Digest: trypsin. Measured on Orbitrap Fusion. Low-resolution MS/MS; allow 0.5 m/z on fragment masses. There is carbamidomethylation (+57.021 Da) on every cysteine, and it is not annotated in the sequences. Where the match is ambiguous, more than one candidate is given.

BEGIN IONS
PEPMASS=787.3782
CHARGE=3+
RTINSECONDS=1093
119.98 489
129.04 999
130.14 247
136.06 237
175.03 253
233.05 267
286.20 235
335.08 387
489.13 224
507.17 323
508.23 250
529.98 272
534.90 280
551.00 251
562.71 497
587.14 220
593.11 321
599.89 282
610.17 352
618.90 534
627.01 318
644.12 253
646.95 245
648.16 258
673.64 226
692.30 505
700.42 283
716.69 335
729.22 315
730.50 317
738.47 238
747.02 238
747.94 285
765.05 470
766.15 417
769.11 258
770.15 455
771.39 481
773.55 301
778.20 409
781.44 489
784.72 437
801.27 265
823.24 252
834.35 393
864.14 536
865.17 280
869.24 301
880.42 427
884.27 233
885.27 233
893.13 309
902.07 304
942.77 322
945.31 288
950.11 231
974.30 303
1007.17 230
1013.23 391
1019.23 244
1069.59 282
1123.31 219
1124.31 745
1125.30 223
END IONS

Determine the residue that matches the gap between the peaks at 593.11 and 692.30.
Between the peaks lies a gap of 99.19, matching valine (V), for which the residue mass is 99.07.

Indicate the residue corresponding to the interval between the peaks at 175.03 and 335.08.
The gap comes to 160.05. The residue that fits is cysteine (C) with carbamidomethylation, residue mass 160.03.

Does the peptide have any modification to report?
None.

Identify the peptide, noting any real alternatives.
IGDLGHVTSVKEPYVEEGDCR
Est. probability: 99%

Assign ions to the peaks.
- imm(Y), 136.06
- y1, 175.03
- b3, 286.20
- y2, 335.08
- y4-H2O, 489.13
- y4, 507.17
- y9^2, 562.71
- b6, 593.11
- b12^2, 618.90
- y10^2, 627.01
- b7, 692.30
- y6, 765.05
- prec-H2O^3, 781.44
- y13^2, 784.72
- y7, 864.14
- y7 iso1, 865.17
- b9, 880.42
- y15^2, 884.27
- b19^2, 1013.23
- y9, 1124.31
- y9 iso1, 1125.30

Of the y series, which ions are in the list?
y1, y2, y4, y6, y7, y9, y10, y13 and y15.

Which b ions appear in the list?
b3, b6, b7, b9, b12 and b19.